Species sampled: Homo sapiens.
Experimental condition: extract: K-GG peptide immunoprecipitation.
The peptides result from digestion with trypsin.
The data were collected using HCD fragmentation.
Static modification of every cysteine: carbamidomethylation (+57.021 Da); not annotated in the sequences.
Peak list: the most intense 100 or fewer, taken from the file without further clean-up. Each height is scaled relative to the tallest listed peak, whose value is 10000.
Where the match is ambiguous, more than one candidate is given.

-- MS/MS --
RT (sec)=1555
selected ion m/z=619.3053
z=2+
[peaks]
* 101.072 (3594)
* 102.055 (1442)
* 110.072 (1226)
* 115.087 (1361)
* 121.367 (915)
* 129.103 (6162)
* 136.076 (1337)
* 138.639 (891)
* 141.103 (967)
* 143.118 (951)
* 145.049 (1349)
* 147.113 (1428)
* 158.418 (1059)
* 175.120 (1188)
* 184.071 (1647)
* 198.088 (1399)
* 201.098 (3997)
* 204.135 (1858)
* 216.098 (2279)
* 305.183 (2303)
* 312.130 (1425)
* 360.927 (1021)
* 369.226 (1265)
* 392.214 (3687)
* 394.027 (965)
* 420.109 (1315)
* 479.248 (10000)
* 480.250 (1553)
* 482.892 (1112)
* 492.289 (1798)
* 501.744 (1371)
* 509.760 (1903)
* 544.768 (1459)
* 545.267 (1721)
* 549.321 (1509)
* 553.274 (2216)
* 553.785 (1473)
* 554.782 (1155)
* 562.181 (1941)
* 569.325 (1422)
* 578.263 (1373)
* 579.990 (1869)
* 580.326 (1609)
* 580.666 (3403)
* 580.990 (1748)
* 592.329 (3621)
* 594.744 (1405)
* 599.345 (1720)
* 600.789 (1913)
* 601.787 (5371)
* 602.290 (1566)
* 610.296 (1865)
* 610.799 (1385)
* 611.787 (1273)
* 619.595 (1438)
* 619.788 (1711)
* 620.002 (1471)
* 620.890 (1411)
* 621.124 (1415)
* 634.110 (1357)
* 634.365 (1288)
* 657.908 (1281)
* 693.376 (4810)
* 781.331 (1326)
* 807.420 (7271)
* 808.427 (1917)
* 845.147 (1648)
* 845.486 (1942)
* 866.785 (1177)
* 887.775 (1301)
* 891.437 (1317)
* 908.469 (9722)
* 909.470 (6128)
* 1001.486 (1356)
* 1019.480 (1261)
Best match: GGSQTNTISSTGK
ID confidence: 99%
Mods: none
Molecular formula: C48H84N16O22
Theoretical neutral mass: 1236.5946 Da
Error: +1.2 ppm
Protein: Neurite extension and migration factor (NEXMIF, Q5QGS0)
Taxon: Homo sapiens
Neutral mass: 1236.596 Da
Stretches of unproven order: G1-Q4
Peak identities: 147.113 (y1) | 204.135 (y2) | 305.183 (y3) | 392.214 (y4) | 479.248 (y5) | 592.329 (y6) | 693.376 (y7) | 807.420 (y8) | 908.469 (y9) | 129.103 (y1-H2O) | 891.437 (y9-NH3) | 509.760 (y10-H2O^2) | 553.274 (y11-H2O^2) | 184.071 (b3-H2O) | 312.130 (b4-H2O) | 610.296 (precursor-H2O^2) | 101.072 (Imm-Q) | 480.250 (y5+i) | 610.799 (precursor-H2O^2+i) | 808.427 (y8+i) | 909.470 (y9+i)